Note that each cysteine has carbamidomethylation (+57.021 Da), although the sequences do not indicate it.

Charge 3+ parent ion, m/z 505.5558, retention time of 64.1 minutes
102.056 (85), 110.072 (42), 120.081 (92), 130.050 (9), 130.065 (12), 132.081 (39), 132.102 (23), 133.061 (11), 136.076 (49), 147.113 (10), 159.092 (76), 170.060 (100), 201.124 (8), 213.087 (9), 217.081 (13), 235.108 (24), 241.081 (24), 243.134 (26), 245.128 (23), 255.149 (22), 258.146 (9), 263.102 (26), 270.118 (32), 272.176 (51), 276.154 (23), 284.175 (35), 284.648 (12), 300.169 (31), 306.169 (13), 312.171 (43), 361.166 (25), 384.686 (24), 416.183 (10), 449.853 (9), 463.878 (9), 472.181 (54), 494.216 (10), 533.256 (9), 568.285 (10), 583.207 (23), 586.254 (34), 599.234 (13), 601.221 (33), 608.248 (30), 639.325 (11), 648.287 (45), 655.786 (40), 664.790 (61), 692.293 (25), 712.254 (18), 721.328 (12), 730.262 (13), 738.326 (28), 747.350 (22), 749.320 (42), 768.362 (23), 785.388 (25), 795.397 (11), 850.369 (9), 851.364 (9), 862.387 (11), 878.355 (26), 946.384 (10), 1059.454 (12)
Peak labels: 133.061 = y1 +N | 270.118 = y2 +H | 472.181 = y4 +SD | 601.221 = y5 +E | 730.262 = y6 +E | 608.248 = y10++ | 664.790 = y11++ +L | 300.169 = b2 +WL | 785.388 = b6 | 583.207 = y5-H2O | 712.254 = y6-H2O | 599.234 = y10-H2O++ | 655.786 = y11-H2O++ | 568.285 = b4-NH3 | 284.648 = b4-NH3++ | 639.325 = b5-NH3 | 768.362 = b6-NH3 | 384.686 = b6-NH3++ | 272.176 = a2 | 102.056 = imm. E | 110.072 = imm. H | 159.092 = imm. W
Call: WLREAEEESDHN
Estimated confidence: 0.99
Not ruled out: none
Modified residues: none; Formula: C63H91N19O25; Calculated monoisotopic mass: 1513.6433 Da; Matched intensity: 42%; Protein: Eukaryotic translation initiation factor 4 gamma 1 (EIF4G1, Q04637); Position in protein: 1588-1599; Taxon: Homo sapiens; Residues whose order the peaks leave open: R3-E6, S9-D10

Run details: The sample comes from Homo sapiens. Sample details: material: colorectal tissue, microdissected cells (FFPE); clinical group: normal mucosa. Note that fragmentation was by HCD.